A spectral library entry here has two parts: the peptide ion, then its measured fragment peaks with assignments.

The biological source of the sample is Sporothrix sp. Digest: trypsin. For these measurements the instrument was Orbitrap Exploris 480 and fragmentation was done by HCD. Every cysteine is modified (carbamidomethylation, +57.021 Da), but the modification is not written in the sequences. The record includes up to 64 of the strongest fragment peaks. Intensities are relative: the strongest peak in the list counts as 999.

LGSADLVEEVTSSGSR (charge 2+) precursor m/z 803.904
120.081, 598;
129.102, 458;
136.076, 370;
143.118, 182 a2+;
147.077, 162;
147.113, 223;
169.134, 153;
171.113, 357 b2+;
175.119, 523 y1+;
183.149, 254;
187.144, 175;
197.129, 186;
201.123, 238;
211.144, 246;
213.088, 138;
215.139, 398;
226.121, 272;
229.157, 155;
230.115, 303;
235.107, 224;
240.135, 159 b3-H2O+;
244.131, 364;
251.151, 130;
260.199, 155;
263.105, 150;
268.167, 151;
285.135, 164;
325.189, 142;
331.126, 144 int. GSAD;
367.236, 259;
378.129, 270;
417.221, 172;
428.209, 205;
444.207, 147 b5+;
444.264, 147;
472.258, 222;
476.276, 187;
489.285, 709;
493.240, 136 y5+;
504.280, 240;
526.281, 198;
527.286, 751;
542.773, 259;
590.338, 240;
594.284, 277 y6+;
616.308, 165;
634.259, 206;
662.256, 257;
693.362, 223;
747.358, 239 y15++;
760.444, 130;
767.449, 273;
775.340, 179;
786.426, 198;
822.394, 340 y8+;
834.396, 749;
838.476, 168;
947.480, 670;
951.437, 999 y9+;
1050.508, 623 y10+;
1084.537, 373;
1124.514, 447;
1163.589, 195 y11+;
1278.620, 285 y12+
Certainty: 0.99

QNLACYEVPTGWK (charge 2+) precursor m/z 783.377
120.081, 581;
129.102, 570 y1-H2O+;
130.087, 153 y1-NH3+;
133.043, 197 immonium C(cam);
136.076, 376 immonium Y;
147.077, 151;
147.113, 364 y1+;
155.082, 128;
159.092, 129 immonium W;
169.135, 159;
171.077, 132;
175.119, 585;
183.149, 201;
186.088, 240;
195.113, 125;
197.130, 128;
201.124, 222;
204.045, 202;
211.145, 234;
212.104, 127;
214.084, 126;
215.140, 170;
226.083, 168 b2-NH3+;
226.118, 233;
229.120, 131;
229.155, 196;
230.114, 475;
243.108, 313 b2+;
244.130, 999;
244.166, 149;
263.104, 194;
287.083, 167;
305.095, 133;
311.173, 165;
312.180, 167;
339.165, 254 b3-NH3+;
356.196, 129 b3+;
360.194, 155;
375.205, 233;
386.154, 138;
390.217, 132 y3+;
409.245, 170;
410.203, 146 b4-NH3+;
440.252, 171;
538.276, 169;
588.314, 797 y5+;
662.366, 166;
687.378, 129 y6+;
765.399, 143;
770.385, 128;
774.374, 170 precursor-H2O++;
816.438, 151 y7+;
892.420, 132;
917.435, 194;
979.481, 190 y8+;
1018.547, 145;
1021.468, 154;
1032.474, 249;
1136.490, 192;
1139.526, 204 y9+;
1161.517, 313;
1162.504, 209;
1193.508, 433 y10-NH3+;
1210.578, 148 y10+
Certainty: 0.99

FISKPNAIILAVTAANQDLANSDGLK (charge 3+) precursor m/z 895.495
120.081, 232 immonium F;
129.102, 317 y1-H2O+;
130.087, 89 y1-NH3+;
143.118, 87;
147.113, 212 y1+;
173.092, 117 int. TA;
183.113, 111 int. IS-H2O;
185.128, 125 int. AI;
201.123, 127 int. IS;
216.134, 322 int. SK;
227.102, 104;
227.176, 107 int. II;
233.165, 289 a2+;
244.130, 216 int. TAA;
254.150, 254;
261.160, 180 b2+;
283.140, 110 int. PNA;
317.218, 251 y3+;
367.235, 107;
396.224, 128 int. PNAI;
422.258, 109;
432.245, 106 y4+;
436.256, 271 b8++;
476.289, 129 b4+;
492.798, 676 b9++;
509.310, 139 int. PNAII;
519.278, 248 y5+;
528.320, 82;
549.340, 541 b10++;
584.859, 375 b11++;
611.355, 103;
622.395, 113 int. PNAIIL;
633.321, 402 y6+;
674.352, 87;
675.913, 163 b13-H2O++;
684.917, 120 b13++;
693.435, 80;
704.357, 455 y7+;
724.442, 116;
758.420, 255 b7+;
817.442, 351 y8+;
837.526, 108;
871.505, 748 b8+;
908.468, 254;
932.469, 476 y9+;
984.589, 999 b9+;
1007.508, 192;
1043.502, 150 y10-NH3+;
1055.634, 87;
1060.527, 227 y10+;
1097.675, 239 b10+;
1120.601, 109;
1157.546, 132 y11-NH3+;
1168.717, 334 b11+;
1174.572, 556 y11+;
1228.585, 170 y12-NH3+;
1245.608, 592 y12+;
1267.781, 111 b12+;
1299.617, 97 y13-NH3+;
1316.645, 345 y13+;
1346.696, 306;
1400.672, 140 y14-NH3+;
1417.697, 386 y14+;
1516.753, 103 y15+
Certainty: 0.99

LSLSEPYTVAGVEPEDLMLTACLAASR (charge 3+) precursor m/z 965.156
120.081, 144;
129.102, 114;
136.076, 92 immonium Y;
169.097, 90;
175.119, 205 y1+;
183.149, 98;
199.108, 94 int. EP-CO;
201.123, 127 b2+;
203.102, 132;
215.139, 120 int. LT;
227.102, 182 int. EP;
231.098, 168;
242.150, 95;
243.133, 142;
262.151, 179 y2+;
296.197, 94 b3-H2O+;
326.169, 84 int. VEP;
333.188, 346 y3+;
342.130, 581 int. PED;
344.160, 108;
357.176, 109 int. AGVE;
404.226, 196 y4+;
443.230, 79;
453.162, 100;
455.213, 154 int. VEPE;
512.275, 93 b5-H2O+;
517.313, 129 y5+;
530.282, 86 b5+;
561.302, 112;
583.314, 84;
586.248, 78;
660.375, 108;
677.340, 464 y6+;
698.295, 103;
748.376, 626 y7+;
773.456, 90;
774.374, 97 y14++;
787.912, 107;
817.406, 116;
849.424, 999 y8+;
901.517, 116;
962.510, 739 y9+;
972.500, 104 b9-H2O+;
975.530, 104;
990.511, 98 b9+;
1037.569, 128;
1055.558, 182;
1061.544, 80 b10+;
1064.574, 262;
1093.549, 418 y10+;
1135.611, 286;
1158.531, 97;
1185.664, 153;
1186.664, 153;
1199.627, 82 b12-H2O+;
1206.645, 432;
1217.643, 96 b12+;
1321.662, 100 y12+;
1328.679, 85 b13-H2O+;
1335.688, 270;
1346.690, 155 b13+;
1406.730, 211;
1547.755, 288 y14+;
1574.820, 187
Certainty: 0.90

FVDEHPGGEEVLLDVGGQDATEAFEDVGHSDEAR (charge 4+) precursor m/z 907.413
120.081, 691 immonium F;
129.102, 104;
136.076, 130;
175.119, 229 y1+;
185.165, 159;
187.108, 199;
199.181, 146 int. LL-CO;
213.160, 156;
219.149, 296 a2+;
227.176, 109 int. LL;
229.119, 168 int. EV;
246.156, 242 y2+;
247.143, 140 b2+;
342.204, 260 int. EVL;
358.132, 133;
375.199, 226 y3+;
549.231, 233 b10++;
577.257, 322 y5+;
584.768, 227;
598.764, 261 b11++;
600.276, 110 a5+;
628.271, 231 b5+;
631.270, 105 y11++;
655.305, 153 b12++;
666.793, 124 y12++;
714.315, 220 y6+;
731.315, 135 y13++;
769.361, 151 b14++;
771.338, 746 y7+;
781.840, 195 y14++;
817.355, 230 y15++;
851.316, 124;
870.406, 447 y8+;
874.869, 227 y16++;
889.478, 126;
910.449, 107;
930.387, 117 y17-NH3++;
950.381, 235;
967.409, 285 y18++;
985.433, 381 y9+;
986.912, 120 y19-H2O++;
987.418, 217 y19-NH3++;
995.922, 839 y19++;
1017.512, 321;
1045.459, 218 y20++;
1063.468, 116;
1097.455, 714 b10+;
1102.978, 306 y21++;
1114.474, 438 y10+;
1130.594, 158;
1159.523, 149;
1168.531, 121 a11+;
1196.522, 999 b11+;
1201.630, 224;
1261.545, 512 y11+;
1272.667, 273;
1291.580, 145;
1309.607, 551 b12+;
1332.582, 488 y12+;
1422.693, 101 b13+;
1461.628, 285 y13+;
1537.714, 282 b14+;
1562.665, 243 y14+;
1633.727, 95
Certainty: 0.99

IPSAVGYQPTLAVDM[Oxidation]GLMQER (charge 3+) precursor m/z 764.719
120.081, 103;
129.102, 53;
136.076, 124 immonium Y;
157.134, 90;
171.113, 63;
175.119, 130 y1+;
181.097, 106;
183.149, 49 a2+;
185.128, 116;
199.108, 43;
200.139, 85;
211.144, 48 b2+;
228.134, 114;
232.141, 58;
242.150, 55;
265.118, 44;
275.151, 53;
277.155, 42;
299.172, 523;
341.220, 103 a4+;
367.236, 46;
369.213, 41 b4+;
384.263, 129;
395.229, 43;
396.241, 50;
412.257, 314;
432.221, 58 y3+;
480.321, 78;
497.349, 49;
498.763, 57;
525.343, 101;
563.261, 102 y4+;
596.324, 47;
600.355, 53;
636.374, 78;
653.400, 79;
676.350, 76 y5+;
688.368, 57 b7+;
693.379, 999;
703.342, 45;
733.366, 142 y6+;
746.407, 47;
747.398, 58;
749.464, 42;
766.499, 55;
816.421, 232 b8+;
870.470, 64;
877.501, 520;
880.402, 63 y7+;
931.430, 137 y8-CH4SO+;
941.510, 51;
987.549, 45;
988.535, 112;
995.428, 129 y8+;
996.491, 102;
997.510, 62;
1005.560, 684;
1014.528, 56 b10+;
1030.500, 81 y9-CH4SO+;
1094.497, 70 y9+;
1101.543, 78 y10-CH4SO+;
1118.645, 372;
1165.539, 59 y10+;
1231.726, 66
Certainty: 0.99